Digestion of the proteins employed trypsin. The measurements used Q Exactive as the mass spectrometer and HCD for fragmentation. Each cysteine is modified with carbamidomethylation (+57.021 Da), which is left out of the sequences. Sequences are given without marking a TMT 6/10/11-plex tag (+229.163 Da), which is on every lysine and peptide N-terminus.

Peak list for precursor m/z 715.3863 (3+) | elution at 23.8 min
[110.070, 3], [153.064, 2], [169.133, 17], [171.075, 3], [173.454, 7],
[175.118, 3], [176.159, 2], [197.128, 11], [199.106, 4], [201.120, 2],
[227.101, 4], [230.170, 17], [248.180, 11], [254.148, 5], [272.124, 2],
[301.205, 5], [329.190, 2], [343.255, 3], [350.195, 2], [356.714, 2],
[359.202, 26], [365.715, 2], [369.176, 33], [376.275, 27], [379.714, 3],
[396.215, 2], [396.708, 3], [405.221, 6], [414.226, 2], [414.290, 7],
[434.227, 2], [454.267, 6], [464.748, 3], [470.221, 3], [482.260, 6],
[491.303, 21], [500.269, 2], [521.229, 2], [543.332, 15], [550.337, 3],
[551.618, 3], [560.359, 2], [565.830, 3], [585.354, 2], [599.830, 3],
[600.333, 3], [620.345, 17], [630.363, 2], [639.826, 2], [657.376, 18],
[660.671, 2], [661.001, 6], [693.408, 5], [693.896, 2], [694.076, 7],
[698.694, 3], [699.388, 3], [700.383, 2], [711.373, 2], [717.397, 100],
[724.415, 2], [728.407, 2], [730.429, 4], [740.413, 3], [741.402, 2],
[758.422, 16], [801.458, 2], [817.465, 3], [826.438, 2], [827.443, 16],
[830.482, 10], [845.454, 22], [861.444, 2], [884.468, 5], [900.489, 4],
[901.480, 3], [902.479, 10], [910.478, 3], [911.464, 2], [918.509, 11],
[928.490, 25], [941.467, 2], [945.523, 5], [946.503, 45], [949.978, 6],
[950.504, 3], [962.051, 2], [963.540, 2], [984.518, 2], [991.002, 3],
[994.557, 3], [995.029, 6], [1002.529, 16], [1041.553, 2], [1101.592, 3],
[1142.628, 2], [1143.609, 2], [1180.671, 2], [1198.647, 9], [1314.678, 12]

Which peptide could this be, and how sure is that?
ALENTSTPVGDLPEDK [very strong, 99%]

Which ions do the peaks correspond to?
376.275 [y1+]; 491.303 [y2+]; 620.345 [y3+]; 717.397 [y4+]; 359.202 [y4++]; 830.482 [y5+]; 1002.529 [y7+]; 1101.592 [y8+]; 1198.647 [y9+]; 599.830 [y9++]; 301.205 [b1+]; 414.290 [b2+]; 543.332 [b3+]; 657.376 [b4+]; 758.422 [b5+]; 845.454 [b6+]; 946.503 [b7+]; 1142.628 [b9+]; 1314.678 [b11+]; 699.388 [y4-H2O+]; 350.195 [y4-H2O++]; 464.748 [y6-NH3++]; 984.518 [y7-H2O+]; 740.413 [b5-H2O+]; 741.402 [b5-NH3+]; 827.443 [b6-H2O+]; 928.490 [b7-H2O+]; 730.429 [a5+]; 817.465 [a6+]; 918.509 [a7+]; 169.133 [PV-CO internal]; 197.128 [PV internal]; 199.106 [TP internal]; 227.101 [PE internal]; 254.148 [PVG internal]; 272.124 [VGD internal]; 369.176 [PVGD internal]; 482.260 [PVGDL internal]; 230.170 [intact tag]; 600.333 [y9++ iso1]